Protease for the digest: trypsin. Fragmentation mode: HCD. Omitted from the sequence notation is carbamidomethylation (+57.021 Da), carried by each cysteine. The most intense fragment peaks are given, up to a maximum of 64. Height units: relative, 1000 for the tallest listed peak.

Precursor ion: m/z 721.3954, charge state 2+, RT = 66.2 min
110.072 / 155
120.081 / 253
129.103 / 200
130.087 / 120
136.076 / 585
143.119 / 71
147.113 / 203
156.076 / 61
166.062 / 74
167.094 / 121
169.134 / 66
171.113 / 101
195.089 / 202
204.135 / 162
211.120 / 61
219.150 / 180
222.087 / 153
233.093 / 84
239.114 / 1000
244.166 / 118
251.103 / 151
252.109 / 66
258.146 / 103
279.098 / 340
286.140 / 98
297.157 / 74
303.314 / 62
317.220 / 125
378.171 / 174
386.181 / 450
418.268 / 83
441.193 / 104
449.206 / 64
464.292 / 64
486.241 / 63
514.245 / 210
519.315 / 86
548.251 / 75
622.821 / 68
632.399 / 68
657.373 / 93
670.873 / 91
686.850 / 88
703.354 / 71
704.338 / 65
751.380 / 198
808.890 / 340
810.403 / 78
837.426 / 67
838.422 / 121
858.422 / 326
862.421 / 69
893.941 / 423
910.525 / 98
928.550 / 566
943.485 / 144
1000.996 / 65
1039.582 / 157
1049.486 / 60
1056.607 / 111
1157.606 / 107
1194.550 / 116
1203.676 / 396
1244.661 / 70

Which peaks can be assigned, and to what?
[(110.072, "immonium H"), (120.081, "immonium F"), (129.103, "y1-H2O"), (130.087, "y1-NH3"), (143.119, "int(LG-CO)"), (147.113, "y1"), (171.113, "int(LG)"), (204.135, "y2"), (211.120, "a2"), (239.114, "b2"), (297.157, "int(QPA)"), (317.220, "y3"), (386.181, "b3"), (418.268, "y4"), (514.245, "b4"), (519.315, "y5"), (632.399, "y6"), (670.873, "y12(2+)"), (928.550, "y9"), (1039.582, "y10-NH3"), (1056.607, "y10"), (1203.676, "y11")]

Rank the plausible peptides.
THFQPAQLTTLGK, 99%

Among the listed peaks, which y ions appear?
y1, y2, y3, y4, y5, y6, y9, y10, y11 and y12.

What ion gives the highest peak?
The ion observed at m/z 239.114 is b2. It represents the first 2 residues (TH), charge 1+.

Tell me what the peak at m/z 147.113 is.
The annotation at m/z 147.113 is y1, which stands for the last residue (K), charge 1+.